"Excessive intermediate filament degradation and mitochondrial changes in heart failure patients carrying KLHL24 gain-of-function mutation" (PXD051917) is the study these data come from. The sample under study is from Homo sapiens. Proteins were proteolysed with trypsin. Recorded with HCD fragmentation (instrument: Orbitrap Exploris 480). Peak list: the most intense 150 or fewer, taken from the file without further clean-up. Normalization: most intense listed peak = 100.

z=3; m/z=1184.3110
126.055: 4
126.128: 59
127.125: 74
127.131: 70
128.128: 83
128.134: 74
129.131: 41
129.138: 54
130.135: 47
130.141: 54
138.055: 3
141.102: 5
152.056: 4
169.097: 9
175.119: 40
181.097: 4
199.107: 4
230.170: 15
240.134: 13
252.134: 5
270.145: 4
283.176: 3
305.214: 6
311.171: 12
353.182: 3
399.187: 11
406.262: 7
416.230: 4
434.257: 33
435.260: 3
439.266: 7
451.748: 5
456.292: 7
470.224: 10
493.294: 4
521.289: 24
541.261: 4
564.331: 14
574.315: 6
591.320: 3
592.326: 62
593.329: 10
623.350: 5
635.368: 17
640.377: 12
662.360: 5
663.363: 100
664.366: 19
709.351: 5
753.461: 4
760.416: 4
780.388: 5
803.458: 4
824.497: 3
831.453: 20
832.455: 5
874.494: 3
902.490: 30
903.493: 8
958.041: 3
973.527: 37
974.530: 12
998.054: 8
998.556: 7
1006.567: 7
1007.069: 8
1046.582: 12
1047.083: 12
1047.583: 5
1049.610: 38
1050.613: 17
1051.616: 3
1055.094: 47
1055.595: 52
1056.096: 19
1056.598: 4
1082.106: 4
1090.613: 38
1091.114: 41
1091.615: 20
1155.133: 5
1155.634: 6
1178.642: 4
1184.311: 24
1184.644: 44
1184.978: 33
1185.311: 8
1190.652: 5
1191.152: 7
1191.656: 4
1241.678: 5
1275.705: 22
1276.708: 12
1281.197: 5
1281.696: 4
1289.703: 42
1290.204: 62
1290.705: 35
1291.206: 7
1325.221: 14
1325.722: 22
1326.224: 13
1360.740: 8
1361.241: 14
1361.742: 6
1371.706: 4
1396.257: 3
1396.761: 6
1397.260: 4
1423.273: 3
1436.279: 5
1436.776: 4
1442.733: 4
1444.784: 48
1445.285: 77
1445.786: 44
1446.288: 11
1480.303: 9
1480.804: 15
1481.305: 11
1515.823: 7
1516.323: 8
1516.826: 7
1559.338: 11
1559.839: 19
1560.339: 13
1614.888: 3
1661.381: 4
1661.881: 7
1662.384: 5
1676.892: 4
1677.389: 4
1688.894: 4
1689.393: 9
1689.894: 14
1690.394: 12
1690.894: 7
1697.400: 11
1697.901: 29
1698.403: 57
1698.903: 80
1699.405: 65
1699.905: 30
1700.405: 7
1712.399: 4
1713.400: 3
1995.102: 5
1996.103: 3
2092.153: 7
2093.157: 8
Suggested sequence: (tmtpro)-ESAAPAAAPTAEAPPPSVVTRPEPQALPSPAIR [0.99]
Mods: a TMTpro tag on the N-terminus
Cleavages seen: 22 of 32
Protein match: Probable ATP-dependent RNA helicase DDX17 (DDX17, Q92841)
Species: Homo sapiens
Observed mass: 3549.911 Da
Order not shown by the fragments: P9-T10, P16-R21, P24-Q25, P28-S29, P30-I32
Peaks accounted for: 126.128 is reporter ion; 127.125 is reporter ion; 127.131 is reporter ion; 128.128 is reporter ion; 128.134 is reporter ion; 129.131 is reporter ion; 129.138 is reporter ion; 130.135 is reporter ion; 130.141 is reporter ion; 141.102 is int(AP-CO); 169.097 is int(AP); 175.119 is y1; 181.097 is int(PT-H2O); 199.107 is int(PT); 240.134 is int(AAP); 252.134 is int(APT-H2O); 270.145 is int(APT); 305.214 is cleaved tag; 311.171 is int(AAPA); 353.182 is int(PSPA); 399.187 is int(PTAE); 406.262 is a1; 434.257 is b1; 435.260 is b1 M+1; 439.266 is y4-NH3; 456.292 is y4; 470.224 is int(PTAEA); 493.294 is a2; 521.289 is b2; 564.331 is a3; 574.315 is b3-H2O; 592.326 is b3; 593.329 is b3 M+1; 623.350 is y6-NH3; 635.368 is a4; 640.377 is y6; 663.363 is b4; 664.366 is b4 M+1; 753.461 is y7; 760.416 is b5; 803.458 is a6; 824.497 is y8; 831.453 is b6; 832.455 is b6 M+1; 874.494 is a7; 902.490 is b7; 903.493 is b7 M+1; 958.041 is y18 2+; 973.527 is b8; 974.530 is b8 M+1; 998.054 is y19-NH3 2+; 998.556 is y19-NH3 2+ M+1; 1006.567 is y19 2+; 1007.069 is y19 2+ M+1; 1046.582 is y20-NH3 2+; 1047.083 is y20-NH3 2+ M+1; 1047.583 is y20-NH3 2+ M+2; 1049.610 is y10; 1050.613 is y10 M+1; 1051.616 is y10 M+2; 1055.094 is y20 2+; 1055.595 is y20 2+ M+1; 1056.096 is y20 2+ M+2; 1056.598 is y20 2+ M+3; 1082.106 is y21-NH3 2+; 1090.613 is y21 2+; 1091.114 is y21 2+ M+1; 1091.615 is y21 2+ M+2; 1155.133 is y22 2+; 1155.634 is y22 2+ M+1; 1178.642 is y11; 1184.311 is parent 3+; 1184.644 is parent 3+ M+1; 1184.978 is parent 3+ M+2; 1185.311 is parent 3+ M+3; 1190.652 is y23 2+; 1191.152 is y23 2+ M+1; 1191.656 is y23 2+ M+2; 1275.705 is y12; 1276.708 is y12 M+1; 1281.197 is y25-NH3 2+; 1281.696 is y25-NH3 2+ M+1; 1289.703 is y25 2+; 1290.204 is y25 2+ M+1; 1290.705 is y25 2+ M+2; 1291.206 is y25 2+ M+3; 1325.221 is y26 2+; 1325.722 is y26 2+ M+1; 1326.224 is y26 2+ M+2; 1360.740 is y27 2+; 1361.241 is y27 2+ M+1; 1361.742 is y27 2+ M+2; 1371.706 is b12; 1396.257 is y28 2+; 1396.761 is y28 2+ M+1; 1397.260 is y28 2+ M+2; 1442.733 is b13; 1444.784 is y29 2+; 1445.285 is y29 2+ M+1; 1445.786 is y29 2+ M+2; 1446.288 is y29 2+ M+3; 1480.303 is y30 2+; 1480.804 is y30 2+ M+1; 1481.305 is y30 2+ M+2; 1515.823 is y31 2+; 1516.323 is y31 2+ M+1; 1516.826 is y31 2+ M+2; 1559.338 is y32 2+; 1559.839 is y32 2+ M+1; 1560.339 is y32 2+ M+2; 1614.888 is y15-NH3; 1688.894 is b32 2+; 1689.393 is b32 2+ M+1; 1689.894 is b32 2+ M+2; 1690.394 is b32 2+ M+3; 1995.102 is y19-NH3; 1996.103 is y19-NH3 M+1; 2092.153 is y20-NH3; 2093.157 is y20-NH3 M+1